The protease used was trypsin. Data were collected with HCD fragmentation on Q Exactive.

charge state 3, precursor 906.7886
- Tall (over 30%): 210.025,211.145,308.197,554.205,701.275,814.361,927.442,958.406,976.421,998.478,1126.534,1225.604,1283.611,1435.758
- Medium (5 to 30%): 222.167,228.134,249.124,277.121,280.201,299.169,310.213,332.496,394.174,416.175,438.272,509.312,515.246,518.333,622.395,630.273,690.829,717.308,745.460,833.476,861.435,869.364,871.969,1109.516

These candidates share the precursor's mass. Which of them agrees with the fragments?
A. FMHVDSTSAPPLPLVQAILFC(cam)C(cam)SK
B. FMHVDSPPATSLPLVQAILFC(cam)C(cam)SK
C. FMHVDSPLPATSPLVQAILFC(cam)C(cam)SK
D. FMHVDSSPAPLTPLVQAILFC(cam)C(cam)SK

Select A (FMHVDSTSAPPLPLVQAILFC(cam)C(cam)SK).

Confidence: 99%
Fragment matches:
int. PL	211.145
int. VQ	228.134
b4-18^2	249.124
int. VQA	299.169
int. PPL	308.197
int. PLV	310.213
y3	394.174
b3	416.175
int. PLVQ	438.272
int. PLVQA	509.312
b4	515.246
int. PPLPL	518.333
y4	554.205
int. PLVQAI	622.395
b5	630.273
b13^2	690.829
y5	701.275
b6	717.308
y6	814.361
y15^2	871.969
y7	927.442
b9-18	958.406
b9	976.421
y8	998.478
y9-17	1109.516
y9	1126.534
y10	1225.604
b12	1283.611
y12	1435.758